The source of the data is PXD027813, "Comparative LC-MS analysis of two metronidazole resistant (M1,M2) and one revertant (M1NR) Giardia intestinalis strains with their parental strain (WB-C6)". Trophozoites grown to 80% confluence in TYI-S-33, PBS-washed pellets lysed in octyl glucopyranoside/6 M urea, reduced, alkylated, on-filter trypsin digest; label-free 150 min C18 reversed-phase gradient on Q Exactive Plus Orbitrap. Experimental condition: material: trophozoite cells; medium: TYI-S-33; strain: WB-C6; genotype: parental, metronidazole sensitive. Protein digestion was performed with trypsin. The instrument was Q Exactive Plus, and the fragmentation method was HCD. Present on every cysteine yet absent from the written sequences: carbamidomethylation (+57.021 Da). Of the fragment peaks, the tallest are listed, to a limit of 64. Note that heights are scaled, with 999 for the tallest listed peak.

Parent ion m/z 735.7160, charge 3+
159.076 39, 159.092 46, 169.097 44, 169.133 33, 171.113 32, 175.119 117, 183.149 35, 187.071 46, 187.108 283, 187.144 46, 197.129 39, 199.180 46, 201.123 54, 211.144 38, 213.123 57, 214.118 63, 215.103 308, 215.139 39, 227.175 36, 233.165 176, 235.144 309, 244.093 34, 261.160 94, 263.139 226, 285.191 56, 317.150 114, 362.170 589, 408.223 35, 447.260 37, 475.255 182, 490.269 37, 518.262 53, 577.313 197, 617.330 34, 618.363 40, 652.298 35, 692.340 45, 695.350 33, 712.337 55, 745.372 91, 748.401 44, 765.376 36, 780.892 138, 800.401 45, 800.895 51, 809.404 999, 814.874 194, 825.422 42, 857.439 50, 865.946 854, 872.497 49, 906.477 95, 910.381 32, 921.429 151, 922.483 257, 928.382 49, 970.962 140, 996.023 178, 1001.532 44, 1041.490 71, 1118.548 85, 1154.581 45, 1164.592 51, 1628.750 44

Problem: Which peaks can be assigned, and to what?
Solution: SA internal = 159.08, IG internal = 171.11, y1 = 175.12, a2 = 187.11, TI-CO internal = 187.14, TI-H2O internal = 197.13, II-CO internal = 199.18, b2 = 215.10, TI internal = 215.14, II internal = 227.18, FI-CO internal = 233.17, FI internal = 261.16, b3 = 362.17, a4 = 447.26, b4 = 475.26, y5 = 577.31, y6 = 692.34, y13^2 = 745.37, b14-H2O^2 = 748.40, y14^2 = 780.89, y15-H2O^2 = 800.40, y15-NH3^2 = 800.90, y15^2 = 809.40, y16-NH3^2 = 857.44, y16^2 = 865.95, y8 = 906.48, y17^2 = 922.48, y18^2 = 996.02, y10 = 1118.55

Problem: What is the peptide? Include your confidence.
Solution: DVFIIGATNRPDTIDSALMR
Estimated confidence: very high
Alternatives: none found

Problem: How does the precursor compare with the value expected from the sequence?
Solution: Calculated m/z: 735.7159; error: +0.1 ppm.